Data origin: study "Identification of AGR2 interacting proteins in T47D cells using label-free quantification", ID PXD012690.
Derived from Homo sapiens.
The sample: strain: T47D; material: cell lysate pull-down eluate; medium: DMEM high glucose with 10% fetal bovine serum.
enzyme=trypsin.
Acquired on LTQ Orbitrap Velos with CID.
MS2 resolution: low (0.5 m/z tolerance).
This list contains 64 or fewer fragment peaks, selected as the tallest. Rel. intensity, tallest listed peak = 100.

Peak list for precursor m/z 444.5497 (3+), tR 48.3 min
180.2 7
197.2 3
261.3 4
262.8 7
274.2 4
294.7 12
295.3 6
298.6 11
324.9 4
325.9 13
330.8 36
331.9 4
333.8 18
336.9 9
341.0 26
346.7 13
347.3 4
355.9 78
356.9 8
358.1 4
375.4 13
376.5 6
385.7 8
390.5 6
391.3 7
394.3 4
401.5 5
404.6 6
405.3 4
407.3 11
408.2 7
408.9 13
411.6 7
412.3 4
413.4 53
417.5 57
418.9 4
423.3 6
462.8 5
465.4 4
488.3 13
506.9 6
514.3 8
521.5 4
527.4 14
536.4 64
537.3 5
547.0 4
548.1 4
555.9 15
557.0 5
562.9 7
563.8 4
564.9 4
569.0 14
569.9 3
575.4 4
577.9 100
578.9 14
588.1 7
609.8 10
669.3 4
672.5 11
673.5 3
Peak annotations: 274.2 y2 +VR | 375.4 y3 +T | 488.3 y4 +L | 575.4 y5 +S | 672.5 y6 +P | 336.9 y6++ | 413.4 y7++ +D[Cation:Ca] | 536.4 y9++ +FV | 609.8 y10++ +M[Oxidation] | 261.3 b2 +IM[Oxidation] | 330.8 b5++ +FVD[Cation:Ca] | 527.4 y9-H2O++ | 673.5 y6 M+1
ID: IM[Oxidation]FVDPSLTVR and a calcium ion in place of two protons (+37.947 Da), position not fixed by the fragments
Estimated probability: 90%
Measured neutral mass: 1330.627 Da